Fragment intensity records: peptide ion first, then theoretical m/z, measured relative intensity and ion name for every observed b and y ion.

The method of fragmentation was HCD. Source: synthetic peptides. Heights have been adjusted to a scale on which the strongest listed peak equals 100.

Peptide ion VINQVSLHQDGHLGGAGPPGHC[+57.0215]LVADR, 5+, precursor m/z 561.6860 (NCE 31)
{175.119, 26} <y1>
{213.160, 27} <b2>
{342.171, 16} <y9(3+)>
{361.183, 15} <y3>
{435.716, 16} <y7(2+)>
{436.216, 5} <y13(3+)>
{460.251, 17} <y4>
{512.753, 14} <y9(2+)>
{557.611, 9} <y17(3+)>
{561.280, 100} <y10(2+)>
{573.336, 27} <y5>
{589.790, 33} <y11(2+)>
{625.309, 14} <y12(2+)>
{638.639, 9} <y19(3+)>
{653.820, 19} <y13(2+)>
{682.330, 79} <y14(2+)>
{684.326, 46} <y20(3+)>
{722.020, 9} <y21(3+)>
{733.366, 59} <y6>
{738.872, 35} <y15(2+)>
{751.031, 48} <y22(3+)>
{784.054, 43} <y23(3+)>
{835.913, 9} <y17(2+)>
{870.425, 11} <y7>
{893.426, 13} <y18(2+)>
{927.447, 14} <y8>
{957.455, 14} <y19(2+)>
{1024.499, 47} <y9>
{1025.985, 3} <y20(2+)>
{1121.552, 12} <y10>
{1178.573, 10} <y11>
{1363.654, 5} <y14>

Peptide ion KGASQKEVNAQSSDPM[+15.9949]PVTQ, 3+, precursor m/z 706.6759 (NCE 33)
{147.076, 41} <y1>
{248.124, 100} <y2>
{257.161, 2} <b3>
{414.732, 2} <b8(2+)>
{444.245, 23} <y4>
{471.754, 1} <b9(2+)>
{472.251, 3} <b5>
{507.272, 2} <b10(2+)>
{571.302, 5} <b11(2+)>
{600.346, 3} <b6>
{614.818, 2} <b12(2+)>
{658.334, 3} <b13(2+)>
{688.333, 2} <y6>
{715.847, 45} <b14(2+)>
{729.389, 2} <b7>
{764.374, 5} <b15(2+)>
{828.457, 4} <b8>
{837.891, 18} <b16(2+)>
{935.952, 2} <b18(2+)>
{942.500, 2} <b9>
{1013.537, 3} <b10>
{1141.596, 2} <b11>

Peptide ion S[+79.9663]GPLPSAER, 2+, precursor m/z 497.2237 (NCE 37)
{175.119, 17} <y1>
{280.145, 5} <y5(2+)>
{304.162, 2} <y2>
{322.080, 8} <b3>
{375.199, 2} <y3>
{462.231, 6} <y4>
{559.283, 100} <y5>
{672.367, 54} <y6>
{769.420, 4} <y7>
{826.442, 3} <y8>

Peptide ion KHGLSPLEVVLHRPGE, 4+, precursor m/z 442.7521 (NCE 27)
{148.060, 2} <y1>
{218.637, 2} <b4(2+)>
{262.153, 17} <b5(2+)>
{266.161, 4} <b2>
{288.164, 3} <b8(3+)>
{298.151, 9} <y5(2+)>
{302.135, 11} <y3>
{310.679, 27} <b6(2+)>
{323.183, 2} <b3>
{354.693, 10} <y6(2+)>
{367.221, 12} <b7(2+)>
{404.227, 14} <y7(2+)>
{415.903, 100} <y11(3+)>
{431.743, 10} <b8(2+)>
{436.267, 8} <b4>
{444.914, 10} <y12(3+)>
{453.761, 17} <y8(2+)>
{458.236, 14} <y4>
{481.277, 11} <b9(2+)>
{489.625, 1} <b13(3+)>
{518.283, 66} <y9(2+)>
{523.299, 25} <b5>
{530.811, 3} <b10(2+)>
{547.302, 3} <y15(3+)>
{574.825, 47} <y10(2+)>
{595.295, 33} <y5>
{620.352, 1} <b6>
{623.351, 65} <y11(2+)>
{666.867, 8} <y12(2+)>
{708.379, 19} <y6>
{733.436, 2} <b7>
{807.447, 10} <y7>
{862.478, 3} <b8>
{906.516, 3} <y8>
{961.547, 2} <b9>
{1035.558, 3} <y9>

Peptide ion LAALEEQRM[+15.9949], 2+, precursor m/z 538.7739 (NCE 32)
{166.053, 15} <y1>
{185.128, 100} <b2>
{256.166, 57} <b3>
{322.154, 7} <y2>
{369.250, 2} <b4>
{411.195, 8} <y6(2+)>
{446.713, 2} <y7(2+)>
{450.213, 22} <y3>
{579.255, 42} <y4>
{708.298, 85} <y5>
{821.382, 35} <y6>
{892.419, 56} <y7>
{911.495, 2} <b8>
{963.456, 22} <y8>

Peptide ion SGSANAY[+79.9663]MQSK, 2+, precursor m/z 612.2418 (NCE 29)
{145.061, 12} <b2>
{147.113, 9} <y1>
{232.093, 30} <b3>
{234.145, 19} <y2>
{303.130, 8} <b4>
{362.203, 11} <y3>
{417.173, 5} <b5>
{461.180, 16} <y7(2+)>
{493.244, 27} <y4>
{496.699, 7} <y8(2+)>
{540.215, 5} <y9(2+)>
{731.240, 2} <b7>
{736.274, 97} <y5>
{807.311, 90} <y6>
{921.354, 100} <y7>
{992.391, 31} <y8>
{1079.423, 9} <y9>

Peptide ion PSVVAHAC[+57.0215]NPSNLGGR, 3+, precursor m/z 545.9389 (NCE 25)
{185.092, 25} <b2>
{284.160, 4} <b3>
{289.162, 14} <y3>
{296.166, 14} <b6(2+)>
{331.685, 12} <b7(2+)>
{350.690, 30} <y7(2+)>
{402.246, 11} <y4>
{411.700, 6} <b8(2+)>
{468.721, 34} <b9(2+)>
{487.727, 4} <y9(2+)>
{516.289, 26} <y5>
{560.764, 12} <b11(2+)>
{591.325, 5} <b6>
{591.775, 5} <y11(2+)>
{603.321, 17} <y6>
{627.294, 13} <y12(2+)>
{676.828, 42} <y13(2+)>
{700.374, 57} <y7>
{726.362, 58} <y14(2+)>
{769.878, 100} <y15(2+)>
{814.417, 10} <y8>
{936.436, 20} <b9>
{974.447, 6} <y9>
{1045.484, 4} <y10>

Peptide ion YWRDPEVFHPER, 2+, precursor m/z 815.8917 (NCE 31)
{175.119, 50} <y1>
{304.162, 6} <y2>
{350.150, 13} <b2>
{401.214, 27} <y3>
{506.251, 13} <b3>
{538.273, 8} <y4>
{615.788, 5} <b9(2+)>
{621.278, 81} <b4>
{641.320, 14} <y10(2+)>
{685.342, 12} <y5>
{784.410, 18} <y6>
{847.373, 6} <b6>
{946.442, 4} <b7>
{1010.505, 100} <y8>
{1093.510, 10} <b8>
{1125.532, 16} <y9>
{1230.569, 26} <b9>
{1456.664, 16} <b11>

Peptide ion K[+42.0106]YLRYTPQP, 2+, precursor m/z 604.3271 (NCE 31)
{116.071, 59} <y1>
{334.176, 5} <b2>
{341.182, 11} <y3>
{383.716, 4} <b5(2+)>
{434.240, 25} <b6(2+)>
{766.425, 13} <b5>
{867.472, 100} <b6>
{964.525, 4} <b7>
{1092.584, 72} <b8>

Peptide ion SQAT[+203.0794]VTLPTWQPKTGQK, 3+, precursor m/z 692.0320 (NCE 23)
{216.098, 52} <b2>
{287.135, 19} <b3>
{585.817, 18} <y10(2+)>
{642.359, 11} <y11(2+)>
{658.388, 22} <y6>
{692.883, 90} <y12(2+)>
{742.417, 31} <y13(2+)>
{929.999, 5} <y15(2+)>
{1170.627, 100} <y10>
{1283.711, 5} <y11>
{1384.758, 26} <y12>

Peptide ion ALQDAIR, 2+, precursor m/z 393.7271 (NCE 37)
{175.119, 74} <y1>
{185.128, 20} <b2>
{288.203, 17} <y2>
{359.240, 100} <y3>
{428.214, 3} <b4>
{474.267, 54} <y4>
{602.326, 66} <y5>
{715.410, 3} <y6>